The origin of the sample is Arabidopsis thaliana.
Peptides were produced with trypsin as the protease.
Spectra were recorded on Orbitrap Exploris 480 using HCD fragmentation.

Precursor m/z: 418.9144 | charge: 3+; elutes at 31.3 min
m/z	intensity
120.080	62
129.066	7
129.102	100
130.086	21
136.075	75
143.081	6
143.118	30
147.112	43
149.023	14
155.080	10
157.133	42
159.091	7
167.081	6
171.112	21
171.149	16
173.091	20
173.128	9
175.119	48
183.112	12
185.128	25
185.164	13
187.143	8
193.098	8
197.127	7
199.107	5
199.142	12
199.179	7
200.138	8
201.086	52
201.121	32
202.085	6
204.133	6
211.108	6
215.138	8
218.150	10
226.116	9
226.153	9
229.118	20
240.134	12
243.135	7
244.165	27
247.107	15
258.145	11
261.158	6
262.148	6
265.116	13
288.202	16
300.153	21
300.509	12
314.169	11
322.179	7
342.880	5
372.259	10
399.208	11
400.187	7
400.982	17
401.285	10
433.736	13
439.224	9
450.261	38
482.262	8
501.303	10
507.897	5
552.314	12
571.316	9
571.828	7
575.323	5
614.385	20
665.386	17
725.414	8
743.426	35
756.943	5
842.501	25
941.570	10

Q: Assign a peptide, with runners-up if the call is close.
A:
1. IAEVVELEKPK	99%

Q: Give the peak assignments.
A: y1 +K = 147.112 | y2 +P = 244.165 | y3 +K = 372.259 | y4 +E = 501.303 | y5 +L = 614.385 | y6 +E = 743.426 | y7 +V = 842.501 | y8 +V = 941.570 | b2 +IA = 185.128 | b3 +E = 314.169 | y1-H2O = 129.102 | y1-NH3 = 130.086 | y2-H2O = 226.153 | y6-H2O = 725.414 | a2 = 157.133 | AEV internal = 300.153

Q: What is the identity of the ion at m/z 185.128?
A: The peak at m/z 185.128 is b2: the first 2 residues (IA), charge 1+.